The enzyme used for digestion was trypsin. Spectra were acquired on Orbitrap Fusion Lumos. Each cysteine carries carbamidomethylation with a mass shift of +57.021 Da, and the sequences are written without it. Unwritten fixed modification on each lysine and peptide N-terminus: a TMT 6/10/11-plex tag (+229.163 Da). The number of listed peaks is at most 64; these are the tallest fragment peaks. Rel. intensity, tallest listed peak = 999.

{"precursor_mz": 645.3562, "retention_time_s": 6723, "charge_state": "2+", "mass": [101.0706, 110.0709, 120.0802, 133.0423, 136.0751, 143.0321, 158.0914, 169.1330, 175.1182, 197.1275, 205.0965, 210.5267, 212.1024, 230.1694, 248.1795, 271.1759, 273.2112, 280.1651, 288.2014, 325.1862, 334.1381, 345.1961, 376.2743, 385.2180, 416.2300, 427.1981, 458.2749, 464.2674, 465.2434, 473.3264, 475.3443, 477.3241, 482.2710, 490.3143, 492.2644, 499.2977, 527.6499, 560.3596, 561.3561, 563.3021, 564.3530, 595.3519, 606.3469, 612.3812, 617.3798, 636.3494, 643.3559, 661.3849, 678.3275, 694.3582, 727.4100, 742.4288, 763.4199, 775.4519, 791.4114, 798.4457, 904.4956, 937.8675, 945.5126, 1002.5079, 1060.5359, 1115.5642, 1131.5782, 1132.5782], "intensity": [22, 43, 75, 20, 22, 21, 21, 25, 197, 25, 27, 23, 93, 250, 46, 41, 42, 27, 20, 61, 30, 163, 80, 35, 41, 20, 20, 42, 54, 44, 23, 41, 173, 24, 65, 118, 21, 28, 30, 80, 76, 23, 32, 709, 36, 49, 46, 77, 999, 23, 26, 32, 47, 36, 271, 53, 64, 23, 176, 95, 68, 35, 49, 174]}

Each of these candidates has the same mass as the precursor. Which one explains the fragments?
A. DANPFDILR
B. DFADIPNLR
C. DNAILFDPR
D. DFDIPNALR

B. Number of matched b and y ions: 6 for A, 13 for B, 4 for C and 7 for D.

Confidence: 0.99
Fragment annotation: 175.1182 y1 +R, 288.2014 y2 +L, 499.2977 y4 +PN, 612.3812 y5 +I, 727.4100 y6 +D, 798.4457 y7 +A, 945.5126 y8 +F, 345.1961 b1 +D, 492.2644 b2 +F, 563.3021 b3 +A, 678.3275 b4 +D, 791.4114 b5 +I, 1002.5079 b7 +PN, 158.0914 y1-NH3, 271.1759 y2-NH3, 385.2180 y3-NH3, 482.2710 y4-NH3, 595.3519 y5-NH3, 464.2674 a2, 763.4199 a5, 636.3494 p-H2O²⁺, 212.1024 int. PN, 325.1862 int. IPN, 334.1381 int. FAD, 120.0802 imm. F, 230.1694 cleaved tag